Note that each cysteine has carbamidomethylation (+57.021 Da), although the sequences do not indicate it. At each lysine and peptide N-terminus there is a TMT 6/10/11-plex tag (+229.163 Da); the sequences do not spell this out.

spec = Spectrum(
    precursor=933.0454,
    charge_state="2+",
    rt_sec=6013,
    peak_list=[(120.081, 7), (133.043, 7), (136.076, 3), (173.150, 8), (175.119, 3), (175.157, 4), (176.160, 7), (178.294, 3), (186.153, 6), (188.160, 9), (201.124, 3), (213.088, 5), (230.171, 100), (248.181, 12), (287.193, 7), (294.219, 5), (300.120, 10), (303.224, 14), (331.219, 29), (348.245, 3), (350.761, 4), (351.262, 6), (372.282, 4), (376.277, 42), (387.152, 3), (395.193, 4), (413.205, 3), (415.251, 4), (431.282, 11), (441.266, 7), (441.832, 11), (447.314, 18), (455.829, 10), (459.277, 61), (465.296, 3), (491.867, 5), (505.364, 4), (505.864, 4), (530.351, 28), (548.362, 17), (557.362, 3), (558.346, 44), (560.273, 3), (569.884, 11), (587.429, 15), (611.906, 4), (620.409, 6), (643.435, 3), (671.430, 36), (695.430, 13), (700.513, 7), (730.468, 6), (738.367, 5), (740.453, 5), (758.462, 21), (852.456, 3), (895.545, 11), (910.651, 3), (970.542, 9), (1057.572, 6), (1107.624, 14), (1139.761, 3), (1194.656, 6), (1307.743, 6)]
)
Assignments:
376.277,y1
447.314,y2
548.362,y3
695.430,y4
895.545,y6
1107.624,y8
1194.656,y9
1307.743,y10
331.219,b1
459.277,b2
558.346,b3
671.430,b4
758.462,b5
970.542,b7
1057.572,b8
441.266,b2-H2O
740.453,b5-H2O
303.224,a1
431.282,a2
530.351,a3
643.435,a4
730.468,a5
201.124,LS internal
213.088,PD internal
300.120,SPD internal
387.152,SPDS internal
413.205,LSPD internal
560.273,PDSLF internal
120.081,imm F
230.171,cleaved tag
Leading candidate: TQVLSPDSLFTAK - very high
Mods: only the fixed ones; Chemical formula: C79[13C]8H143N17[15N]2O25; Calculated mass: 1864.0712 Da; Precursor error: +2.7 ppm; Intensity explained: 73%; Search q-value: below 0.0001; Taxon: Mus musculus; Measured neutral mass: 1864.076 Da; Order taken from the database: P6-D7

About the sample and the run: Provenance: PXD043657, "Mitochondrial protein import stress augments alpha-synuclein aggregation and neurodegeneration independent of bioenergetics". Source organism: Mus musculus. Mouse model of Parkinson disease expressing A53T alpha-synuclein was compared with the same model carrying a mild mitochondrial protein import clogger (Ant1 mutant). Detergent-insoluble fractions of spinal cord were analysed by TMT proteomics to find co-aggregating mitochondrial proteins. Conditions of this sample: material: spinal cord, Triton X-100 insoluble fraction; extract: 0.5% Triton X-100 insoluble fraction. Proteolytic enzyme: trypsin. Instrument | Orbitrap Fusion Lumos.